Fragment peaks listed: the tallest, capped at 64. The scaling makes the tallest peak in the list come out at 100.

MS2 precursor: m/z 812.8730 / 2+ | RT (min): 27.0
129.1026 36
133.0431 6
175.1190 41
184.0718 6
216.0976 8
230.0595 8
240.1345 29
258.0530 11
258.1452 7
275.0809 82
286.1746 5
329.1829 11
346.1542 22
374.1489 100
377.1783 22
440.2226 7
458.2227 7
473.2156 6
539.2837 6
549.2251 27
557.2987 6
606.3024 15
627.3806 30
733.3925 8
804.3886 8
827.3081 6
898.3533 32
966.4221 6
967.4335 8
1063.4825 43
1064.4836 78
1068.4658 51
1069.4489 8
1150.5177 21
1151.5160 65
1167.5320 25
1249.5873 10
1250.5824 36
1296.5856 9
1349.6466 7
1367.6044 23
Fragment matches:
- y1 +R, 175.1190
- y3 +SD, 377.1783
- y5 +GD, 549.2251
- y7 +YD, 827.3081
- y8 +A, 898.3533
- y10 +GI, 1068.4658
- y11 +V, 1167.5320
- y12 +E, 1296.5856
- y13 +A, 1367.6044
- b2 +EK, 258.1452
- b3 +A, 329.1829
- b4 +E, 458.2227
- b5 +V, 557.2987
- y11-NH3, 1150.5177
- b2-H2O, 240.1345
- b4-H2O, 440.2226
- b5-H2O, 539.2837
ID: EKAEVGIAYDGDSDR [0.99]
Modified residues: none; Formula: C67H105N19O28; Calculated mass: 1623.7376 Da; Precursor mass error: -3.8 ppm; Cleavages seen: 9 of 14; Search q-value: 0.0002; Protein: Phosphomannomutase/phosphoglucomutase (algC, Q1CYA1); Species: Myxococcus xanthus

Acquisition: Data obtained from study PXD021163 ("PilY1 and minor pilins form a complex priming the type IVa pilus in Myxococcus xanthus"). The biological material was derived from Myxococcus xanthus DK 1622. The sample: strain: DK1622 derivative. The sample was digested using trypsin. Mass spectrometer used: Q Exactive.